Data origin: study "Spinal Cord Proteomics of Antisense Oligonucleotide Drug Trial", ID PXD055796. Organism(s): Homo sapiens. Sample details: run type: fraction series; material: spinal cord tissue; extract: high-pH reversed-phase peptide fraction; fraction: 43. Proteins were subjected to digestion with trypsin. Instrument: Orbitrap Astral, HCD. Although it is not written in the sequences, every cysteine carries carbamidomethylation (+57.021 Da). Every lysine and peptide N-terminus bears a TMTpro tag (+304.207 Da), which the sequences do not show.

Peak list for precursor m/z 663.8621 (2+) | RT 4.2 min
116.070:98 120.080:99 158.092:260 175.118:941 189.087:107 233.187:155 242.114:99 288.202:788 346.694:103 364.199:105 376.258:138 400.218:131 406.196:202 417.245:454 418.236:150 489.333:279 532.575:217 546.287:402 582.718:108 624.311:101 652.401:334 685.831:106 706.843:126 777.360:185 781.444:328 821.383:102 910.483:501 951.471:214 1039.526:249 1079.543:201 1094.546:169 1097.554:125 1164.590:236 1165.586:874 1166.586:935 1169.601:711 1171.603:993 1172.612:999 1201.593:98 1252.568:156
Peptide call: ALYEQ[+0.9840]EIR (prob. 99%)
Molecular formula: C53[13C]7H96N12[15N]2O19
Precursor mass error: -4.2 ppm
Matched intensity: 42%
Backbone bonds with an ion: 7 of 7
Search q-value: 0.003
Source protein: Neurofilament light polypeptide (NEFL, P07196)
Residues: 137-144
Organism: Homo sapiens
Residues the ladder does not order: none
Interpreted peaks:
175.118	y1
288.202	y2
910.483	b5
417.245	y3
546.287	y4
652.401	b3
781.444	b4
489.333	b2
158.092	y1-NH3
1039.526	b6
951.471	y7
406.196	internal LYE
376.258	b1
400.218	y3-NH3
821.383	y6-NH3